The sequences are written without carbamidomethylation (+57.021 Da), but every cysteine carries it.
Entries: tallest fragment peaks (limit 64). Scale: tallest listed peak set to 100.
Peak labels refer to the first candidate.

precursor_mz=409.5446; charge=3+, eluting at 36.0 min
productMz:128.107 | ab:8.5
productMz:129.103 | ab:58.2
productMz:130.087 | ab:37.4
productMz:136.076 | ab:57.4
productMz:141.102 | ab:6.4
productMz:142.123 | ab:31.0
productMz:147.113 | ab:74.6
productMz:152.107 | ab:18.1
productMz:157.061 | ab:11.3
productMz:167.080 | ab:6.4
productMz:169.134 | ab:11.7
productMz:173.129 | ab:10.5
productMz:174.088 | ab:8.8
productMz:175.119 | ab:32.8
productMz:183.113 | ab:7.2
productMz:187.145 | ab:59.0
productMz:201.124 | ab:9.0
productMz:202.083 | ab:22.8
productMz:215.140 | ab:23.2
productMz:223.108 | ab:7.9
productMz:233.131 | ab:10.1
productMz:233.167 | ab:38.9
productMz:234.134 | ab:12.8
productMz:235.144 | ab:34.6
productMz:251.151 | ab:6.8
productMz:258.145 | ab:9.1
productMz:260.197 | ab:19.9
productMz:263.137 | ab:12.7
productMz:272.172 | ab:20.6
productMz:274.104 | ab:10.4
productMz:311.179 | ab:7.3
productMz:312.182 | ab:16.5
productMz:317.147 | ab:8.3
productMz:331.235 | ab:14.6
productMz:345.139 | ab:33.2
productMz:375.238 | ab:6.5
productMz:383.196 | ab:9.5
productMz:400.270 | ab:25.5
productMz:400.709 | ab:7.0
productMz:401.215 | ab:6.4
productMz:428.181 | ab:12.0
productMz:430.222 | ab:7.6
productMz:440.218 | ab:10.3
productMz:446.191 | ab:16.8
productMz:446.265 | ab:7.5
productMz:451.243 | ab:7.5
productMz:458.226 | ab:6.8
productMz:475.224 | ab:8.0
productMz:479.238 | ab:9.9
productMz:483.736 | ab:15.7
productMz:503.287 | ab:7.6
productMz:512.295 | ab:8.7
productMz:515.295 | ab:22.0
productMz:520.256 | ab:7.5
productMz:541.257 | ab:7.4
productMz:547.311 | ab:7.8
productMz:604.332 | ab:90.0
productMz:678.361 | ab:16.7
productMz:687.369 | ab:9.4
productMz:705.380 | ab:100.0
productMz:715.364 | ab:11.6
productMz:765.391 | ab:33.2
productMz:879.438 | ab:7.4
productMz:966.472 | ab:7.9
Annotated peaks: 175.119 y1 | 272.172 y2 | 400.270 y3 | 515.295 y4 | 678.361 y5 | 765.391 y6 | 383.196 y6(2+) | 879.438 y7 | 440.218 y7(2+) | 966.472 y8 | 483.736 y8(2+) | 475.224 y8-17(2+) | 233.167 a2 | 136.076 immonium Y
Proposed peptide: FISNSYDKPR
Conf.: 99%
Modifications: none
Theoretical neutral mass: 1225.6091 Da
Share of listed intensity explained: 24%
Bond coverage: 8 of 9
Protein match: Heat shock protein 75 kDa, mitochondrial (101737543, H9U397)
Neutral mass: 1225.612 Da
Order taken from the database: F1-I2

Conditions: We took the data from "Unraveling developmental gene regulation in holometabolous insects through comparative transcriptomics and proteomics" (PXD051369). Sample: Bombyx mori. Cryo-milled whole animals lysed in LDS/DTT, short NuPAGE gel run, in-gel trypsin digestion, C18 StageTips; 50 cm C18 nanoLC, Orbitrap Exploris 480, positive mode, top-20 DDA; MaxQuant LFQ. Protein cleavage by trypsin. Peptides were fragmented with HCD and the spectra were recorded on Orbitrap Exploris 480.